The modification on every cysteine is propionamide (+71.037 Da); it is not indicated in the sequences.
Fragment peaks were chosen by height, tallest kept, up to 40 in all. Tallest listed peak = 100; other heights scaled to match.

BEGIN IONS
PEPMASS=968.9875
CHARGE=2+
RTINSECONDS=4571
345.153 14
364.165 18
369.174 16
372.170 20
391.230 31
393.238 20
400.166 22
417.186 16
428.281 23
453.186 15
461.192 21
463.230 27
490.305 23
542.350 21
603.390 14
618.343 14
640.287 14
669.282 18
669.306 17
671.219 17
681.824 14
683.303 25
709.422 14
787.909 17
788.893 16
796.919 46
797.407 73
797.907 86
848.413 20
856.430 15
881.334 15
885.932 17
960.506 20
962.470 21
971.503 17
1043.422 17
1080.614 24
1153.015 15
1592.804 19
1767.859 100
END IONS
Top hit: VACPQCNAEYLIVFPK
Conf.: very likely
Monoisotopic mass: 1935.9587 Da
Mass error: +0.9 ppm
Intensity explained: 17%
Bond coverage: 4 of 15
Source protein: E3 ubiquitin-protein ligase MARCHF5 (MARCHF5, Q9NX47)
Location: 63-78
Organism: Homo sapiens
Annotation: 345.153 b3 | 391.230 y3 | 490.305 y4 | 603.390 y5 | 787.909 y13-H2O 2+ | 796.919 y13 2+ | 1592.804 y13

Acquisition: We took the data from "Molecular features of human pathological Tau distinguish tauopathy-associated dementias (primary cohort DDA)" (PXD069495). Sample species: Homo sapiens. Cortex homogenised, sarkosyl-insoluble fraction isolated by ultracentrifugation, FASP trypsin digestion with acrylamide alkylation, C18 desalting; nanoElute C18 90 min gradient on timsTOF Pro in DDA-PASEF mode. Recorded for this sample: material: cerebral cortex; clinical group: chronic traumatic encephalopathy; extract: sarkosyl-insoluble fraction. The proteins were cleaved with trypsin. Mass spectrometer: timsTOF Pro.